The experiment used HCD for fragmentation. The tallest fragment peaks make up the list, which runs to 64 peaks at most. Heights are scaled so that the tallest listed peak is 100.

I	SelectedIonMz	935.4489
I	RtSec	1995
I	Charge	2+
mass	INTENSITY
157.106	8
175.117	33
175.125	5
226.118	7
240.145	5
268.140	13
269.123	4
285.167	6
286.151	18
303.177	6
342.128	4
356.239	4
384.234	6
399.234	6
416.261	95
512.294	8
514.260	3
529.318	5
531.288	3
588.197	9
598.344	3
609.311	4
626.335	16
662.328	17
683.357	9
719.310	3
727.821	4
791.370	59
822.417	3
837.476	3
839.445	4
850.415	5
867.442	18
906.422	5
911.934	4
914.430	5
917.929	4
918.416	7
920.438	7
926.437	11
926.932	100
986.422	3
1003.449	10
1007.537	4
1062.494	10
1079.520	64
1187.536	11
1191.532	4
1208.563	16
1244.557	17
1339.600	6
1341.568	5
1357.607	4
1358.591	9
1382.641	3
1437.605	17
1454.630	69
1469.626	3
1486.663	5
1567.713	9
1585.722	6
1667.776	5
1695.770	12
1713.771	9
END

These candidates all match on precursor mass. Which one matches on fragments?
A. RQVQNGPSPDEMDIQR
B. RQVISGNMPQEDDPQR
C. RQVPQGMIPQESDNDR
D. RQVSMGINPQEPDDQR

RQVQNGPSPDEMDIQR, option A.

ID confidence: 99%
Fragment matches: 157.106 is y_1-H2O | 175.117 is y_1 | 268.140 is b_2-NH3 | 269.123 is int. NGP | 285.167 is b_2 | 286.151 is y_2-NH3 | 303.177 is y_2 | 342.128 is int. PDE | 356.239 is a_3 | 384.234 is b_3 | 399.234 is y_3-NH3 | 416.261 is y_3 | 512.294 is b_4 | 514.260 is y_4-NH3 | 531.288 is y_4 | 588.197 is int. PDEMD | 598.344 is a_5 | 609.311 is b_5-NH3 | 626.335 is b_5 | 662.328 is y_5 | 683.357 is b_6 | 719.310 is b_13-NH3++ | 727.821 is b_13++ | 791.370 is y_6 | 839.445 is a_8 | 850.415 is b_8-NH3 | 867.442 is b_8 | 926.437 is prec-H2O++ | 926.932 is prec-NH3++ | 986.422 is y_8-NH3 | 1003.449 is y_8 | 1062.494 is b_10-NH3 | 1079.520 is b_10 | 1187.536 is y_10 | 1191.532 is b_11-NH3 | 1208.563 is b_11 | 1244.557 is y_11 | 1339.600 is b_12 | 1341.568 is y_12-NH3 | 1358.591 is y_12 | 1437.605 is b_13-NH3 | 1454.630 is b_13 | 1469.626 is y_13-NH3 | 1486.663 is y_13 | 1567.713 is b_14 | 1585.722 is y_14 | 1667.776 is a_15 | 1695.770 is b_15 | 1713.771 is y_15